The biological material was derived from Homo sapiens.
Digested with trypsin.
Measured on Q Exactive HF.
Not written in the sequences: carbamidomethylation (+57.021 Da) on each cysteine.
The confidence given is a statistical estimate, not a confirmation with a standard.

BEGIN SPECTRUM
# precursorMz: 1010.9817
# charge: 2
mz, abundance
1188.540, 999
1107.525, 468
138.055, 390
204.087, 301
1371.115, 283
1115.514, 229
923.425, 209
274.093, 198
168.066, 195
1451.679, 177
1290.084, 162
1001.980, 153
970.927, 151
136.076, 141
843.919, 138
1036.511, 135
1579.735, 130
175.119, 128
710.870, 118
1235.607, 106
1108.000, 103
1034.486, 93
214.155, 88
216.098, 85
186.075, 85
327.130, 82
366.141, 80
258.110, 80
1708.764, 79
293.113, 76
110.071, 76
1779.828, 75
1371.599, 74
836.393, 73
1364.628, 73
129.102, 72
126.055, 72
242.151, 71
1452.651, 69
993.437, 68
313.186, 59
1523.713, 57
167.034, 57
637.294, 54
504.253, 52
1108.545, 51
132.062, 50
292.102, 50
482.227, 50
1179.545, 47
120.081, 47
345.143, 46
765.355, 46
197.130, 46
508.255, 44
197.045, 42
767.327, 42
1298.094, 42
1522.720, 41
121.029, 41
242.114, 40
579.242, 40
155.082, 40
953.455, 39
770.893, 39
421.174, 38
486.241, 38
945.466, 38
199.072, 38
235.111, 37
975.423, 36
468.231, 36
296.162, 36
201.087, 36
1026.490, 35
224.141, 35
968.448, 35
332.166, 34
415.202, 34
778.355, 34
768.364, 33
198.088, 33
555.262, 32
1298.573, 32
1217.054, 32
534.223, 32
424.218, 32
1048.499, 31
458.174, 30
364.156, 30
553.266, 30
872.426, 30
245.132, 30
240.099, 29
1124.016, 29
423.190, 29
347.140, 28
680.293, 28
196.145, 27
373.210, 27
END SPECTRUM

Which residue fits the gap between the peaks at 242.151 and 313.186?
The gap amounts to 71.035; the matching residue is alanine (A) at residue mass 71.037.

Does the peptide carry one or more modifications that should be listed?
No.

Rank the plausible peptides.
QLAEGASEQALSAQEGFER, probability 0.99

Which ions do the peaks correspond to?
120.081: immonium F, 175.119: y1, 198.088: internal GAS-H2O, 214.155: a2, 216.098: internal GAS, 224.141: b2-H2O, 240.099: internal AEG-H2O, 242.151: b2, 258.110: internal AEG, 296.162: b3-NH3, 313.186: b3, 327.130: internal SEQ-H2O, 345.143: internal SEQ, 424.218: b4-H2O, 482.227: b5-NH3, 508.255: y4, 553.266: b6-NH3, 637.294: y5, 765.355: y6, 768.364: b8-H2O, 836.393: y7, 923.425: y8, 968.448: b10-NH3, 1001.980: precursor-H2O^2+, 1036.511: y9, 1235.607: y11, 1364.628: y12, 1451.679: y13, 1522.720: y14, 1523.713: y14 isotope, 1579.735: y15, 1708.764: y16, 1779.828: y17

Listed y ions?
y1, y4, y5, y6, y7, y8, y9, y11, y12, y13, y14, y15, y16 and y17.

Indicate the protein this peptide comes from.
Laminin subunit beta-3 (LAMB3, Q13751), residues 1062 to 1080.